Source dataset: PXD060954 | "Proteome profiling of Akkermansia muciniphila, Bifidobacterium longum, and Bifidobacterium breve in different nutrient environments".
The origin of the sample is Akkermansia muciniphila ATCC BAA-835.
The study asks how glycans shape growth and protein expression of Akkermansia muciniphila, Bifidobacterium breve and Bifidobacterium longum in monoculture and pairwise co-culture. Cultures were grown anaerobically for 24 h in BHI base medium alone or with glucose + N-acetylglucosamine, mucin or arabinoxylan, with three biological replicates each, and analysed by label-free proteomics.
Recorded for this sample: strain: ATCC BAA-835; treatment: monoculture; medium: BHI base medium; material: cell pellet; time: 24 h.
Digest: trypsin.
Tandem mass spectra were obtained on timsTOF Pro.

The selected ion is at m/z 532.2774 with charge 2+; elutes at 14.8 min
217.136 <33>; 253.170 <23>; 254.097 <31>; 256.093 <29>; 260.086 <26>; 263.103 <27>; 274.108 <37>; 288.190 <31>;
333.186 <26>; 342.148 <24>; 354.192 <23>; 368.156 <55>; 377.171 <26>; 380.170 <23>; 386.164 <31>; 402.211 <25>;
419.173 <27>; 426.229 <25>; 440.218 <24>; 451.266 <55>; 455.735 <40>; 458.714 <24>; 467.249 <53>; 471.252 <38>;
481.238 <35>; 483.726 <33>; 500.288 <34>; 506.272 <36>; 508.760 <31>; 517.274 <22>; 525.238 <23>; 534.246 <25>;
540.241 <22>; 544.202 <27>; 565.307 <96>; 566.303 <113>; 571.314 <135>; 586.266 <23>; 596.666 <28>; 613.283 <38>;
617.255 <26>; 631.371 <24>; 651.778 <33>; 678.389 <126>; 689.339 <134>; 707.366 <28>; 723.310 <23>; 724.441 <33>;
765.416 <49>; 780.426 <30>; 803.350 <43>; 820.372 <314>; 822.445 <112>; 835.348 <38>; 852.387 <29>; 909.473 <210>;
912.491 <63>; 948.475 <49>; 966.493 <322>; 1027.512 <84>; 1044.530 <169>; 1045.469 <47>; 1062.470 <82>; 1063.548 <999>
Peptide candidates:
#1 PGSGSINYLR (almost certain)
Modified residues: none
Share of listed intensity explained: 48%
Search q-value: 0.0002
Protein: Transcription termination/antitermination protein NusA (nusA, B2UQQ4)
Residues: 40-49
Taxon: Akkermansia muciniphila
Cleavage: one end was not made by the enzyme
Fragment ions: 451.27: y3, 565.31: y4, 678.39: y5, 765.42: y6, 822.45: y7, 909.47: y8, 966.49: y9, 386.16: b5, 613.28: b7, 948.48: y9-H2O, 368.16: b5-H2O, 481.24: b6-H2O, 1063.55: p